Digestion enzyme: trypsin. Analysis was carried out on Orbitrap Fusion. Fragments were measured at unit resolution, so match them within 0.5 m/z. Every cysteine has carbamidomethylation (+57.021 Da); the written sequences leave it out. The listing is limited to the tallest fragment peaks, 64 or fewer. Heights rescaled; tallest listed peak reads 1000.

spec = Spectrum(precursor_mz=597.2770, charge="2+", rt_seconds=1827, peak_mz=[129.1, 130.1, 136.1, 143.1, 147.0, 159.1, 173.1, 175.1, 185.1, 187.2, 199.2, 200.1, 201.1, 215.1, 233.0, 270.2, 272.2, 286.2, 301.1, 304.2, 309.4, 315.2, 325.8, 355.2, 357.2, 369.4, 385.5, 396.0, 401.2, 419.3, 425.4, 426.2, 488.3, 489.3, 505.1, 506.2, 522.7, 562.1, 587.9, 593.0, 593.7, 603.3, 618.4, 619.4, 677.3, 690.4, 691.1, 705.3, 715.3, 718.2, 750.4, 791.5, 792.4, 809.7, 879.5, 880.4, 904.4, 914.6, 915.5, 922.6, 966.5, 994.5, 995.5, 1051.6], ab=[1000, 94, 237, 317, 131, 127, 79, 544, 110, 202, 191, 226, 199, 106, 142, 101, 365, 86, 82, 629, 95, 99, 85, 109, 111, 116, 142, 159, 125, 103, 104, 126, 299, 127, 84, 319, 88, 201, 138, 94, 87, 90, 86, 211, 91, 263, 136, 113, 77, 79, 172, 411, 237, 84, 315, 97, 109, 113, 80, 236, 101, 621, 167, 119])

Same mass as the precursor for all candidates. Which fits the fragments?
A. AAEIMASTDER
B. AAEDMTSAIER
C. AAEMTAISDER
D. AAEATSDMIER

Pick C, AAEMTAISDER.

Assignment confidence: 99%
Explained peaks: y(1) at 175.1, y(2) at 304.2, y(3) at 419.3, y(4) at 506.2, y(5) at 619.4, y(6) at 690.4, y(7) at 791.5, y(8) at 922.6, y(9) at 1051.6, y(10)(2+) at 562.1, b(2) at 143.1, b(3) at 272.2, y(2)-H2O at 286.2, y(3)-H2O at 401.2, y(4)-H2O at 488.3, y(4)-H2O+i at 489.3, y(7)+i at 792.4